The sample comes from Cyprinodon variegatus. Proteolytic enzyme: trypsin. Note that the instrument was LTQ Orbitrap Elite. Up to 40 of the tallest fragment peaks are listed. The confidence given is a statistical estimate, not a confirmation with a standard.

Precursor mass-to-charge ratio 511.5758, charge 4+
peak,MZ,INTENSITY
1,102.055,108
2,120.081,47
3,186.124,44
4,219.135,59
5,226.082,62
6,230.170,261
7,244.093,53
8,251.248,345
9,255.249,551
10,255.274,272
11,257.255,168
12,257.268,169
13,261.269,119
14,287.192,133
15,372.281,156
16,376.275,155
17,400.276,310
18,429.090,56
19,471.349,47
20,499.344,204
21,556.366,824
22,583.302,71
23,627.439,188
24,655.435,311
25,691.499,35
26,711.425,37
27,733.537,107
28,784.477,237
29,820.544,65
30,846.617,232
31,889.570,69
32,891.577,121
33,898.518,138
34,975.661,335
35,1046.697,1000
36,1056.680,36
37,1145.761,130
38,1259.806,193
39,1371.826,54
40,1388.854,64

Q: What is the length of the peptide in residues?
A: The peptide has 13 residues.

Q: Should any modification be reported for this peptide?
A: Yes. On the peptide: a TMT 6/10/11-plex tag on the N-terminus, a TMT 6/10/11-plex tag on K12 and a TMT 6/10/11-plex tag on K13.

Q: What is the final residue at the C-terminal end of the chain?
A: Lysine, i.e. K.

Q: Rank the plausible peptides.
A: (tmt)-GIVGVENVAELK(tmt)K(tmt) - confident, 99%

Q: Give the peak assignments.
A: imm. E 102.055; internal EN-18 226.082; cleaved tag 230.170; internal EN 244.093; b1 287.192; a2 372.281; y1 376.275; b2 400.276; a3 471.349; b3 499.344; b4 556.366; a5 627.439; b5 655.435; y2 733.537; b6 784.477; y3 846.617; b7 898.518; y4 975.661; y5 1046.697; y6 1145.761; y7 1259.806; y8-17 1371.826; y8 1388.854

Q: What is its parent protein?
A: Alpha-1,4 glucan phosphorylase (A0A3Q2CIL7), residues 63 to 75.